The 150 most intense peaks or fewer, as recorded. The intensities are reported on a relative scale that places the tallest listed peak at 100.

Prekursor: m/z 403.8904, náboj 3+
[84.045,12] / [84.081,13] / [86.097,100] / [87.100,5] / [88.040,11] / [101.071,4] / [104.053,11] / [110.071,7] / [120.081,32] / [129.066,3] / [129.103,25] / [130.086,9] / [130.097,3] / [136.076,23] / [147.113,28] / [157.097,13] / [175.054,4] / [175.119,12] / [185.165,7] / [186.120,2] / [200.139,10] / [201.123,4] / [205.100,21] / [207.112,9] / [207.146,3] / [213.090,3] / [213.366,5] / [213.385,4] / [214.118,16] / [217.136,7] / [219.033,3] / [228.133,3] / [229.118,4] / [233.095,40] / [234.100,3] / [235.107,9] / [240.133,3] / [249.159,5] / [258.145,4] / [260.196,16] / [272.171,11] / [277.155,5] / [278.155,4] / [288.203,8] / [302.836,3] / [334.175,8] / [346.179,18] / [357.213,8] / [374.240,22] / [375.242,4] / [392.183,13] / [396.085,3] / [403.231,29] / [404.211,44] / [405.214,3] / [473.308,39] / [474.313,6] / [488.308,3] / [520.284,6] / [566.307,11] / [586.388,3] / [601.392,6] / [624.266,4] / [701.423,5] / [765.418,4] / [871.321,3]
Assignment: TMIYDIVNLK
How sure: 99%
Other contenders: none
PTMs: none
Chemical formula: C55H92N12O16S
Mass error: +1.5 ppm
Matched intensity: 62%
Cleavages seen: 8 of 9
From protein: Glycerol kinase (glpK, A0ABY0UYP2)
Order taken from the database: T1-M2
What each peak is:
Imm-K-NH3 84.081
Imm-L/I 86.097
Imm-L/I+i 87.100
Imm-D 88.040
Imm-M 104.053
y1-H2O 129.103
y1-NH3 130.086
Imm-Y 136.076
y1 147.113
int(NL-CO) 200.139
int(DI-CO) 201.123
a2 205.100
int(VN) 214.118
int(NL) 228.133
int(DI) 229.118
b2 233.095
b2+i 234.100
int(IY-CO) 249.159
y2 260.196
int(IY) 277.155
b3 346.179
y3-NH3 357.213
y3 374.240
y3+i 375.242
int(IYD) 392.183
y4 473.308
y4+i 474.313
y5 586.388
b5 624.266
y6 701.423

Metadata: This sample is of Maribacter sp. MAR_2009_72 origin. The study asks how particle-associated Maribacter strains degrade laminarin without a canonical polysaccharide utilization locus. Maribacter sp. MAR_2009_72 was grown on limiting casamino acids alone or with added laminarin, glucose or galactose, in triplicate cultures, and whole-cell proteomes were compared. Recorded for this sample: strain: MAR_2009_72 (DSM 29384); material: cells; medium: HaHa_100V with 0.3 g/L casamino acids; treatment: galactose; dose: 2 g/L; time: harvest at OD600 0.25. The peptides come from proteins digested with trypsin. The mass spectrometer used was Q Exactive HF, with HCD as the fragmentation method.